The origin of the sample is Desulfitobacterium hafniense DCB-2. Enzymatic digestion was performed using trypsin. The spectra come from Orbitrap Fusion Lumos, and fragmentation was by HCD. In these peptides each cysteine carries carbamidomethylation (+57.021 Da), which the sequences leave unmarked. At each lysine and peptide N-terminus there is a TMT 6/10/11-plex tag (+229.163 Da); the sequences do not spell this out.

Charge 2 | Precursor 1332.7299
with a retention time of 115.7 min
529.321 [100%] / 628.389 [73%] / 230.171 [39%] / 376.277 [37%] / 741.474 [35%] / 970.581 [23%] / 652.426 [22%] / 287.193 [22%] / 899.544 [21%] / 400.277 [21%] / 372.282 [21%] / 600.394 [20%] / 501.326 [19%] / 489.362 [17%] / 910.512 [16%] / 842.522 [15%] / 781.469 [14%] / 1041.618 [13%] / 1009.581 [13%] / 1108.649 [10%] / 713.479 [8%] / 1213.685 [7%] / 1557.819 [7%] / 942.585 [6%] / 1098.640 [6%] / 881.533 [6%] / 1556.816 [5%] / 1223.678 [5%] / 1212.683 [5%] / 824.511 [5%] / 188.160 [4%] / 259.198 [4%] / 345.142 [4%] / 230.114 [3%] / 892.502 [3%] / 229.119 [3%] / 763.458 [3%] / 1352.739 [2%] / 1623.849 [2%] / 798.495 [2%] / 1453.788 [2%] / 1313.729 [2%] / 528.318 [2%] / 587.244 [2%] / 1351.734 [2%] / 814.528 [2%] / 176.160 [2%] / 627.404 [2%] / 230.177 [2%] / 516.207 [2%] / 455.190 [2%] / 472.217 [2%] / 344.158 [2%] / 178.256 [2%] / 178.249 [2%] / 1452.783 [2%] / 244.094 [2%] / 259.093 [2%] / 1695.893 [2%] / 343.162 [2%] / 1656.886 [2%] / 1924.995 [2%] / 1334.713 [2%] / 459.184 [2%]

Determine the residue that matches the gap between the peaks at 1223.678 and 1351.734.
The peaks are 128.056 apart, matching glutamine (Q) with residue mass 128.059.

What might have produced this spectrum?
GIEVITGAAGNTQDVVEEYLK - 0.99

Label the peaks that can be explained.
m/z 376.277: y(1)
m/z 489.362: y(2)
m/z 652.426: y(3)
m/z 781.469: y(4)
m/z 910.512: y(5)
m/z 1009.581: y(6)
m/z 1108.649: y(7)
m/z 1223.678: y(8)
m/z 1351.734: y(9)
m/z 1452.783: y(10)
m/z 1623.849: y(12)
m/z 287.193: b(1)
m/z 400.277: b(2)
m/z 529.321: b(3)
m/z 628.389: b(4)
m/z 741.474: b(5)
m/z 842.522: b(6)
m/z 899.544: b(7)
m/z 970.581: b(8)
m/z 1041.618: b(9)
m/z 1098.640: b(10)
m/z 1212.683: b(11)
m/z 1313.729: b(12)
m/z 1556.816: b(14)
m/z 763.458: y(4)-H2O
m/z 892.502: y(5)-H2O
m/z 1334.713: y(9)-NH3
m/z 824.511: b(6)-H2O
m/z 881.533: b(7)-H2O
m/z 259.198: a(1)
m/z 372.282: a(2)
m/z 501.326: a(3)
m/z 600.394: a(4)
m/z 713.479: a(5)
m/z 814.528: a(6)
m/z 942.585: a(8)
m/z 229.119: int. EV
m/z 230.114: int. TQ
m/z 244.094: int. QD
m/z 259.093: int. EE
m/z 343.162: int. QDV
m/z 344.158: int. NTQ
m/z 345.142: int. TQD
m/z 459.184: int. NTQD
m/z 230.171: cleaved tag
m/z 1213.685: b(11) isotope
m/z 1352.739: y(9) isotope
m/z 1453.788: y(10) isotope
m/z 1557.819: b(14) isotope

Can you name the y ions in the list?
y1, y2, y3, y4, y5, y6, y7, y8, y9, y10 and y12.